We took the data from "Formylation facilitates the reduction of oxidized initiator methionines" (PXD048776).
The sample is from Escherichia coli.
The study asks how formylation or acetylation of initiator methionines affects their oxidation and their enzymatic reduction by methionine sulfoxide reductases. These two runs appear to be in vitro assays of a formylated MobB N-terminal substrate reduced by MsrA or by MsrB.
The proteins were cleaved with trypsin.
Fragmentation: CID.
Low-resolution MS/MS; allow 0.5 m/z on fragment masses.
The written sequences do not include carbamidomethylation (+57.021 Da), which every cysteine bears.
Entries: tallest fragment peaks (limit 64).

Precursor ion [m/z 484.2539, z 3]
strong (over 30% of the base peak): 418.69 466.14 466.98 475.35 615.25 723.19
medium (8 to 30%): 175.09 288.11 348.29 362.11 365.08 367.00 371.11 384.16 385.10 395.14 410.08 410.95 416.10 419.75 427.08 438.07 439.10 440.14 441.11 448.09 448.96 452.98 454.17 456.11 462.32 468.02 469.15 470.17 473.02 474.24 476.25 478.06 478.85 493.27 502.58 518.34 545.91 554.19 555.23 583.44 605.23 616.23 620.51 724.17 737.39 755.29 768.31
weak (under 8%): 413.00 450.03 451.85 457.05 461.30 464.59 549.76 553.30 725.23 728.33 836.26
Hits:
#1 M[+15.9949]GLQNYLQAQIR	90%
Formula: C62H103N19O19S
Monoisotopic mass: 1449.7398 Da
Precursor mass error: +0.0 ppm
Share of listed intensity explained: 27%
Bond coverage: 5 of 11
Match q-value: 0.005
From protein: Bacterioferritin (bfr, P0ABD3)
Protein positions: 144-155
Taxon: Escherichia coli
Neutral mass: 1449.740 Da
Fragment ions:
* 175.09 = y1
* 288.11 = y2
* 362.11 = b6^2
* 365.08 = y6^2
* 416.10 = y3
* 418.69 = b7^2
* 518.34 = b9^2
* 615.25 = y5
* 616.23 = y5 iso1
* 723.19 = b6
* 724.17 = b6 iso1
* 728.33 = y6
* 836.26 = b7